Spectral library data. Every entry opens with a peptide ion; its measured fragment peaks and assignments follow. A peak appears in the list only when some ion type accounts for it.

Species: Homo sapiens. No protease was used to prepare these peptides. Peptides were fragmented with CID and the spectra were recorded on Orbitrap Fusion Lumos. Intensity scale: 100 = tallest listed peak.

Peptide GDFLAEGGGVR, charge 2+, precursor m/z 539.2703
```text
ion 320.123: 19 "b3"
ion 405.211: 19 "a4"
ion 433.205: 32 "b4"
ion 445.250: 63 "y5"
ion 453.244: 21 "y9(2+)"
ion 504.244: 39 "b5"
ion 574.293: 59 "y6"
ion 633.286: 41 "b6"
ion 645.330: 100 "y7"
ion 690.311: 10 "b7"
ion 758.413: 11 "y8"
```
P(correct): 99%

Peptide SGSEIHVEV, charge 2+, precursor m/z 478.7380
```text
ion 229.118: 30 "y2-18"
ion 397.705: 75 "y7-18(2+)"
ion 406.710: 31 "y7(2+)"
ion 411.193: 98 "b8-18(2+)"
ion 420.199: 62 "b8(2+)"
ion 596.339: 55 "y5"
ion 725.382: 29 "y6"
ion 812.414: 35 "y7"
ion 839.389: 100 "b8"
```
P(correct): 99%

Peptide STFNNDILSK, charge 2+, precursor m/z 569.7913
```text
ion 234.145: 24 "y2"
ion 318.144: 15 "b3-18"
ion 347.228: 23 "y3"
ion 460.313: 14 "y4"
ion 475.750: 100 "y8(2+)"
ion 689.383: 26 "y6"
ion 774.339: 6 "b7-18"
ion 775.326: 6 "b7-17"
ion 803.427: 53 "y7"
ion 888.409: 6 "b8-17"
ion 905.435: 5 "b8"
ion 950.495: 67 "y8"
```
P(correct): 99%